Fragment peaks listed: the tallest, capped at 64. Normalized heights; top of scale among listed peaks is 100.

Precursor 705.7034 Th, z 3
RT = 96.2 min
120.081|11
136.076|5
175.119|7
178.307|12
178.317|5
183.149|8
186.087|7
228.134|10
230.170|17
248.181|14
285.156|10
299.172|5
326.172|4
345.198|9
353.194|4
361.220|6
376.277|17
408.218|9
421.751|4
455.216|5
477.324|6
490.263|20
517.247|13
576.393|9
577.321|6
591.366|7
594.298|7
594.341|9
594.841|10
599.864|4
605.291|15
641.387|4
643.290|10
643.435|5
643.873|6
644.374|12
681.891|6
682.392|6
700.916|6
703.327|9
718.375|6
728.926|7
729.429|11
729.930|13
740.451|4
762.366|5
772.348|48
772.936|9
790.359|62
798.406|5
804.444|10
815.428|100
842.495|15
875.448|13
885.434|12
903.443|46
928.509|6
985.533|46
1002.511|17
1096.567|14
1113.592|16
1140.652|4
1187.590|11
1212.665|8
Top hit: [TMT6plex]-N[Deamidated]GDWSIVQGLPIDEVSR
Assignment confidence: confident, 99%
Other contenders: nothing close
Mods: a TMT 6/10/11-plex tag on the N-terminus and deamidation on N1
Precursor error: +1.7 ppm
Matched intensity: 68%
Measured neutral mass: 2114.088 Da
Annotated peaks:
ion	m/z
y1	175.119
y3	361.220
y4	490.263
y5	605.291
y6	718.375
y7	815.428
y7++	408.218
y8	928.509
y9	985.533
y10	1113.592
y11	1212.665
b1	345.198
b3	517.247
b4	703.327
b5	790.359
b6	903.443
b7	1002.511
b9	1187.590
y7-NH3	798.406
y10-NH3	1096.567
b5-H2O	772.348
b6-H2O	885.434
a5	762.366
a6	875.448
QG internal	186.087
VQ internal	228.134
VQG internal	285.156
QGL internal	299.172
PID internal	326.172
PIDE internal	455.216
intact tag	230.170

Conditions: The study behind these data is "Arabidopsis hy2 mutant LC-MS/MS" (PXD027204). The biological source of the sample is Arabidopsis thaliana. Conditions of this sample: strain: Col-4; material: seedlings; genotype: wild type; medium: half-strength Murashige and Skoog, 1% sucrose, agar; fraction: 5. Proteins were subjected to digestion with trypsin. The spectra come from Orbitrap Fusion Lumos, and fragmentation was by HCD.